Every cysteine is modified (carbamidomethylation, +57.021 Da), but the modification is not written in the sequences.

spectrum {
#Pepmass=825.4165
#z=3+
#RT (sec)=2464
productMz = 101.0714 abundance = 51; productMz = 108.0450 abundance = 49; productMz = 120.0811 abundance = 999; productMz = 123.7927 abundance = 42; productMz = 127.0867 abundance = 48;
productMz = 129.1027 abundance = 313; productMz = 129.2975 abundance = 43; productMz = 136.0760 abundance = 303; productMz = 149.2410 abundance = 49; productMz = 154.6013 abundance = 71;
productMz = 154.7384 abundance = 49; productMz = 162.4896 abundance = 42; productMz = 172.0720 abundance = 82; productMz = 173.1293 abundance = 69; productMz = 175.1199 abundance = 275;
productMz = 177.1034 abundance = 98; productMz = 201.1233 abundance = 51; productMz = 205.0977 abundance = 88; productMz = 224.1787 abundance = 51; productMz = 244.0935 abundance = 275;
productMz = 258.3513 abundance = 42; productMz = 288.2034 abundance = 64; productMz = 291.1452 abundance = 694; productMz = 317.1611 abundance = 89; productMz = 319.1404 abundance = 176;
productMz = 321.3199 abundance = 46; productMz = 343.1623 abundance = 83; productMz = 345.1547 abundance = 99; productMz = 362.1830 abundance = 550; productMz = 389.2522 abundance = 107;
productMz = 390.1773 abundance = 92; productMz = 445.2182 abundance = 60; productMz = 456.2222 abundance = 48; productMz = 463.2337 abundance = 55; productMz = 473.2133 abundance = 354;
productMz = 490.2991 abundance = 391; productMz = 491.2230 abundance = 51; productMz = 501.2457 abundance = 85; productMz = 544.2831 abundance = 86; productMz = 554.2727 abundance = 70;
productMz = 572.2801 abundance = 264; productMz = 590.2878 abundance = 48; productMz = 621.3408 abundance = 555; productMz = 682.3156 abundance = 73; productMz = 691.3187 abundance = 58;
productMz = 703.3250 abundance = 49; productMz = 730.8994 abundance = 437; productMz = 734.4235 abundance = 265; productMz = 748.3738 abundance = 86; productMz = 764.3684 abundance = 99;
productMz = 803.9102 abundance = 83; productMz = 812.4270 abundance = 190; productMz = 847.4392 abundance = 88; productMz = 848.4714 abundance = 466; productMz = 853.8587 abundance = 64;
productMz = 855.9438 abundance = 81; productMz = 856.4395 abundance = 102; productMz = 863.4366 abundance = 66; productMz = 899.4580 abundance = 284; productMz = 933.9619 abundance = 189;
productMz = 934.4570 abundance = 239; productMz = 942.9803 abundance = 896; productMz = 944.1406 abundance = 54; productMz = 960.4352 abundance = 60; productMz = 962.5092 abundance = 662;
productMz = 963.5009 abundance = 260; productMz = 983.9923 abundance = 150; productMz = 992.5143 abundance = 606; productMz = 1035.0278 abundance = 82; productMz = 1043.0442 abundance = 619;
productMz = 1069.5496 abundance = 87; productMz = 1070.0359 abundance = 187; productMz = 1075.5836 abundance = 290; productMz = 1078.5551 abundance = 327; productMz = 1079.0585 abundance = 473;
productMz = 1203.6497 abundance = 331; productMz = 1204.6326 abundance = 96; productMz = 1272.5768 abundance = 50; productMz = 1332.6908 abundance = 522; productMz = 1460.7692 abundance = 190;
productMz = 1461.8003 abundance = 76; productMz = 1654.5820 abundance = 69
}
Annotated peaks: 175.1199 -> y1 +R | 288.2034 -> y2 +L | 389.2522 -> y3 +T | 490.2991 -> y4 +T | 621.3408 -> y5 +M | 734.4235 -> y6 +L | 848.4714 -> y7 +N | 962.5092 -> y8 +N | 1075.5836 -> y9 +L | 1203.6497 -> y10 +Q | 1332.6908 -> y11 +E | 1460.7692 -> y12 +K | 730.8994 -> y12^2 | 812.4270 -> y13^2 +Y | 855.9438 -> y14^2 +S | 899.4580 -> y15^2 +S | 942.9803 -> y16^2 +S | 992.5143 -> y17^2 +V | 1043.0442 -> y18^2 +T | 1078.5551 -> y19^2 +A | 172.0720 -> b3 +GGG | 319.1404 -> b4 +F | 390.1773 -> b5 +A | 491.2230 -> b6 +T | 590.2878 -> b7 +V | 764.3684 -> b9 +SS | 803.9102 -> y13-17^2 | 847.4392 -> y14-17^2 | 933.9619 -> y16-18^2 | 934.4570 -> y16-17^2 | 983.9923 -> y17-17^2 | 1069.5496 -> y19-18^2 | 1070.0359 -> y19-17^2 | 473.2133 -> b6-18 | 572.2801 -> b7-18 | 691.3187 -> b14-18^2 | 291.1452 -> a4 | 362.1830 -> a5 | 463.2337 -> a6 | 173.1293 -> int(TV-28) | 177.1034 -> int(GF-28) | 201.1233 -> int(TV) | 205.0977 -> int(GF) | 101.0714 -> imm(Q) | 120.0811 -> imm(F) | 136.0760 -> imm(Y) | 856.4395 -> y14^2 iso1 | 1079.0585 -> y19^2 iso1
Matches:
1. GGGFATVSSSYKEQLNNLMTTLR: high
Modifications: none; Molecular formula: C106H172N30O36S; Calculated mass: 2473.2271 Da; Cleavages seen: 20 of 22; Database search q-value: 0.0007; From protein: Myosin heavy chain, muscle (ANN_16030, A0ABQ8SHU0); Position in protein: 1193-1215; Measured neutral mass: 2473.228 Da; Order not shown by the fragments: none

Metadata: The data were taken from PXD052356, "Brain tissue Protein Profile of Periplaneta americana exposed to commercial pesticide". Derived from Periplaneta americana. Sample conditions: material: brain tissue; treatment: commercial pesticide (Laxman Rekha). The digesting enzyme was trypsin. These are HCD spectra acquired on Q Exactive.